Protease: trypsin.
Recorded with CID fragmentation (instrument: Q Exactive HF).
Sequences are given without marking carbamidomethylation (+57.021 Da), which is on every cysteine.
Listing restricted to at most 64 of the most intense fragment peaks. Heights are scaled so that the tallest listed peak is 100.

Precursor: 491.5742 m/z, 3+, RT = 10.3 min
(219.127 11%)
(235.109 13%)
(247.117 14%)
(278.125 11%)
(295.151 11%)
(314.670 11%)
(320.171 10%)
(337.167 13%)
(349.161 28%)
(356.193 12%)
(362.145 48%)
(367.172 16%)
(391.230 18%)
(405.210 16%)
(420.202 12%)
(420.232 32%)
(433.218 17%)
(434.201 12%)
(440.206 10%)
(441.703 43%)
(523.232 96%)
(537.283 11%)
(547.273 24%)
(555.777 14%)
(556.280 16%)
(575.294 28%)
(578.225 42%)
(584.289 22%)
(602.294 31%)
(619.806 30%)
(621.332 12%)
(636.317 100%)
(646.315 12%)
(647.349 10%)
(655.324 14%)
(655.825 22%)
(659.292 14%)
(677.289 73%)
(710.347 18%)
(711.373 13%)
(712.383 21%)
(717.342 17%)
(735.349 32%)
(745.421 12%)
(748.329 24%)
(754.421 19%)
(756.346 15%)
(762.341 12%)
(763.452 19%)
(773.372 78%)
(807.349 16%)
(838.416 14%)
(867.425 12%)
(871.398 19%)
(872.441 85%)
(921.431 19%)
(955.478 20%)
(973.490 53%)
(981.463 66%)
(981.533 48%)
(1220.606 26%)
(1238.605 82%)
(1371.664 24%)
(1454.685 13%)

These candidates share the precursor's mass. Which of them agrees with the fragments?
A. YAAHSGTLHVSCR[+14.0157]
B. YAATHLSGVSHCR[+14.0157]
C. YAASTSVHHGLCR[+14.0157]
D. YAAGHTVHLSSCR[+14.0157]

Choose D, YAAGHTVHLSSCR[+14.0157]. Matched b and y ions by option: 6 for A, 6 for B, 6 for C and 12 for D.

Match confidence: high
Assigned peaks:
* 349.16 = y(2)
* 523.23 = y(4)
* 636.32 = y(5)
* 773.37 = y(6)
* 872.44 = y(7)
* 973.49 = y(8)
* 555.78 = y(9)^2
* 584.29 = y(10)^2
* 1238.61 = y(11)
* 619.81 = y(11)^2
* 655.32 = y(12)^2
* 235.11 = b(2)
* 756.35 = y(6)-NH3
* 955.48 = y(8)-H2O
* 1220.61 = y(11)-H2O
* 646.32 = y(12)-H2O^2
* 367.17 = int(AGHT)
* 556.28 = y(9)^2+i
* 655.83 = y(12)^2+i